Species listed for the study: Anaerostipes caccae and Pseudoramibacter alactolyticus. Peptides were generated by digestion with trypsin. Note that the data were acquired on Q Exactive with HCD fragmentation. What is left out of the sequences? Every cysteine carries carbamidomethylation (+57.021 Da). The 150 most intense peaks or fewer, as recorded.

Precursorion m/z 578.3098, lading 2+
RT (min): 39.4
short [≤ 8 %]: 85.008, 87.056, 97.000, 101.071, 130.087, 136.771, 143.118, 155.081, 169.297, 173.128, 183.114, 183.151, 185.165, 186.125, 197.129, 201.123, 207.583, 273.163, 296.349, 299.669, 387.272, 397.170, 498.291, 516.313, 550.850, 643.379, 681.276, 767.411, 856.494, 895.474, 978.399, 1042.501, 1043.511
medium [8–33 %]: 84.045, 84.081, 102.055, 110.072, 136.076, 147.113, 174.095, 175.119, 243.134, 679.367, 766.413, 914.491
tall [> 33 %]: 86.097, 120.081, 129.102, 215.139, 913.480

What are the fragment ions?
- 175.119: y1
- 387.272: y3
- 516.313: y4
- 679.367: y5
- 766.413: y6
- 913.480: y7
- 243.134: b2
- 895.474: y7-H2O
- 215.139: a2
- 84.045: imm E-H2O
- 86.097: imm L/I
- 102.055: imm E
- 120.081: imm F
- 136.076: imm Y
- 767.411: y6+i
- 914.491: y7+i

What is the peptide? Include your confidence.
LEFSYEVIR
ID confidence: secure

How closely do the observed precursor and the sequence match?
The theoretical value, m/z 578.3059, yields a relative error of +6.8 ppm.